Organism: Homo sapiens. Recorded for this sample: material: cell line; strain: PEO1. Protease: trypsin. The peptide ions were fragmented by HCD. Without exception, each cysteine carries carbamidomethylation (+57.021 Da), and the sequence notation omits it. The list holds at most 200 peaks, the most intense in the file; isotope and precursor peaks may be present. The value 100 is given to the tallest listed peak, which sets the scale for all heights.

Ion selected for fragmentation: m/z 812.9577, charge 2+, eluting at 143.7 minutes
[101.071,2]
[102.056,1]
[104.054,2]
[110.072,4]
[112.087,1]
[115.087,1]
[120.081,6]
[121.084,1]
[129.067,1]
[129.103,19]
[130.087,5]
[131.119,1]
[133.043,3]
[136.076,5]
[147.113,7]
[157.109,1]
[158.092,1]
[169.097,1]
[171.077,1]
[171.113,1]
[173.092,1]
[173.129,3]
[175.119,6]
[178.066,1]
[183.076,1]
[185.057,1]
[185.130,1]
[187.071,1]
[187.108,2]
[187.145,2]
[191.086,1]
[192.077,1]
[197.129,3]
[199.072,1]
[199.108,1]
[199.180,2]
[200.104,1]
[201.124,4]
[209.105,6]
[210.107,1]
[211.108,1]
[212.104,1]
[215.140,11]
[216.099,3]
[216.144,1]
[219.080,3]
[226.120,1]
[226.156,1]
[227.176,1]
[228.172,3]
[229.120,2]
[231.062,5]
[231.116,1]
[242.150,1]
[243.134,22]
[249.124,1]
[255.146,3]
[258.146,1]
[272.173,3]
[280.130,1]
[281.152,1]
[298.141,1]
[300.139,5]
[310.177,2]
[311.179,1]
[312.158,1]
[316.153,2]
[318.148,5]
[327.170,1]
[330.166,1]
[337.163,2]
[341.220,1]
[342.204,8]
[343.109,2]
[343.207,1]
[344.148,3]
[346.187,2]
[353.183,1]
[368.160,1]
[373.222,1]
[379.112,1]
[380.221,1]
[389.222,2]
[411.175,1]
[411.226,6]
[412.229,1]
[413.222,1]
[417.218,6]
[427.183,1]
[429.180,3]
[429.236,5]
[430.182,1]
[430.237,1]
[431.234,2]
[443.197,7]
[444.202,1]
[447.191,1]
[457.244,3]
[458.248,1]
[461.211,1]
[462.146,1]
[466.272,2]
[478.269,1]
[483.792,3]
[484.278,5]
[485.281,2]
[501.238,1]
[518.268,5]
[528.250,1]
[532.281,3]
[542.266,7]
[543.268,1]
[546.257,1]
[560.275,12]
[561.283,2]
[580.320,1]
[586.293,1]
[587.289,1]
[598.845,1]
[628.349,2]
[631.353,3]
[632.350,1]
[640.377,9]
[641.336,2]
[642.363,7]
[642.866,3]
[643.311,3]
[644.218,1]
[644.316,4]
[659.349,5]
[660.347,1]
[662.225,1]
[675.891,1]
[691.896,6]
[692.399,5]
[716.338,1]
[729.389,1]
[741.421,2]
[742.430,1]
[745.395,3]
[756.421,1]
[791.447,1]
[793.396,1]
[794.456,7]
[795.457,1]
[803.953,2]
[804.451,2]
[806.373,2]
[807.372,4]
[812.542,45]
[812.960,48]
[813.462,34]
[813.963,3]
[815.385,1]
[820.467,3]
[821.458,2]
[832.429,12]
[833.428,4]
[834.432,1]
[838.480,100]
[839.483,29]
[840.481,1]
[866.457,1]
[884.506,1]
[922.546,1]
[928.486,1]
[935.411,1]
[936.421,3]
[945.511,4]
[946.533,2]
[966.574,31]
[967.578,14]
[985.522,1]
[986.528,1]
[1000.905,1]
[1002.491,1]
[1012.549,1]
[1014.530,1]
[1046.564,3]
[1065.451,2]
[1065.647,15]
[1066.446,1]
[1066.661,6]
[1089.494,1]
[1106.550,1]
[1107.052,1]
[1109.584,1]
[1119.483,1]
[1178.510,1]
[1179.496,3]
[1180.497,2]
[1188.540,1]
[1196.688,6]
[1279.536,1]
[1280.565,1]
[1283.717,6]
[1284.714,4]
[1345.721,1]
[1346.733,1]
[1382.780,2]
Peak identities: 175.119 y1 +R | 272.173 y2 +P | 373.222 y3 +T | 640.377 y6 +PGL | 741.421 y7 +T | 838.480 y8 +P | 966.574 y9 +K | 483.792 y9^2 | 1065.647 y10 +V | 1196.688 y11 +M | 598.845 y11^2 | 1283.717 y12 +S | 642.363 y12^2 | 1382.780 y13 +V | 691.896 y13^2 | 756.421 y14^2 +E | 243.134 b2 +LE | 342.204 b3 +V | 429.236 b4 +S | 560.275 b5 +M | 659.349 b6 +V | 157.109 y1-H2O | 158.092 y1-NH3 | 255.146 y2-NH3 | 820.467 y8-H2O | 821.458 y8-NH3 | 411.226 b4-H2O | 542.266 b5-H2O | 641.336 b6-H2O | 215.140 a2 | 532.281 a5 | 631.353 a6 | 803.953 parent-H2O^2 | 812.960 parent^2 | 169.097 VS-H2O internal | 171.113 GL internal | 187.108 VS internal | 191.086 SM-CO internal | 199.108 PT internal | 201.124 EV-CO internal | 211.108 EV-H2O internal | 219.080 SM internal | 226.156 KP internal | 228.172 VK internal | 229.120 EV internal | 231.116 MV internal | 298.141 EVS-H2O internal | 300.139 VSM-H2O internal | 316.153 EVS internal | 318.148 VSM internal | 353.183 PTPG internal | 417.218 VSMV internal | 447.191 EVSM internal | 102.056 Imm-E | 104.054 Imm-M | 112.087 Imm-R-NH3 | 216.144 a2 iso1 | 343.207 b3 iso1 | 412.229 b4-H2O iso1 | 430.237 b4 iso1 | 543.268 b5-H2O iso1 | 561.283 b5 iso1 | 642.866 y12^2 iso1 | 660.347 b6 iso1 | 692.399 y13^2 iso1 | 742.430 y7 iso1 | 804.451 parent-H2O^2 iso1 | 813.462 parent^2 iso1 | 813.963 parent^2 iso2 | 839.483 y8 iso1 | 840.481 y8 iso2 | 967.578 y9 iso1 | 1284.714 y12 iso1
Likeliest peptide: LEVSMVKPTPGLTPR (99%)
Elemental formula: C72H125N19O21S | Precursor mass error: -0.6 ppm | Explained intensity: 62% | Bonds covered: 12 of 14 | Protein match: Borealin (CDCA8, Q53HL2) | Order not fixed by the main ion series: P10-L12